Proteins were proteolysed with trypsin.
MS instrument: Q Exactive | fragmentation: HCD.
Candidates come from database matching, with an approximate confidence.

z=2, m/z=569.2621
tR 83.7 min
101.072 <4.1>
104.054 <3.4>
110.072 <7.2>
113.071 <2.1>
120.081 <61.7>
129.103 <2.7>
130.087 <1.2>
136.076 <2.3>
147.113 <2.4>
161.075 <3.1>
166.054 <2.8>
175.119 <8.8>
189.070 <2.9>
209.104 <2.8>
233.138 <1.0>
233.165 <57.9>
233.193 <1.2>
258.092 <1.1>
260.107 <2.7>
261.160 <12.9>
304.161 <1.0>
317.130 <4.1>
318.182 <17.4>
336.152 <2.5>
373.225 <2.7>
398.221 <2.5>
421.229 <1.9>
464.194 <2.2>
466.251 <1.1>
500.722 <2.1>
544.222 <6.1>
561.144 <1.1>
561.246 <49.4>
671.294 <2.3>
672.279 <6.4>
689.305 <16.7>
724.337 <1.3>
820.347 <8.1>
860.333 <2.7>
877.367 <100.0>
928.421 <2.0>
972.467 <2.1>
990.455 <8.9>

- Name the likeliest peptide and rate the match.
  {"FLGMQPC[+57.0215]ER": "firm"}

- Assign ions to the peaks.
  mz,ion
101.072,immonium Q
104.054,immonium M
120.081,immonium F
161.075,internal-GM-CO
175.119,y1
189.070,internal-GM
233.165,a2
258.092,internal-PC[+57.0215]
260.107,internal-MQ
261.160,b2
304.161,y2
317.130,internal-GMQ
318.182,b3
336.152,y5-H2O++
464.194,y3
544.222,y4-NH3
561.246,y4
671.294,y5-H2O
672.279,y5-NH3
689.305,y5
820.347,y6
860.333,y7-NH3
877.367,y7
990.455,y8

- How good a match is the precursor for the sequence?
  The calculated m/z comes out at 569.2626, for an error of -0.9 ppm.

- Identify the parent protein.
  Coatomer subunit gamma-2 (copg2, Q9PUE4, Danio rerio), residues 806 to 814; number of other genes with the same peptide: 22.

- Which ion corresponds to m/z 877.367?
  m/z 877.367 = y7; the last 7 residues (GMQPCER), charge 1+.

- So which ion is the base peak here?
  What appears at m/z 877.367 is y7, namely the last 7 residues (GMQPCER), charge 1+.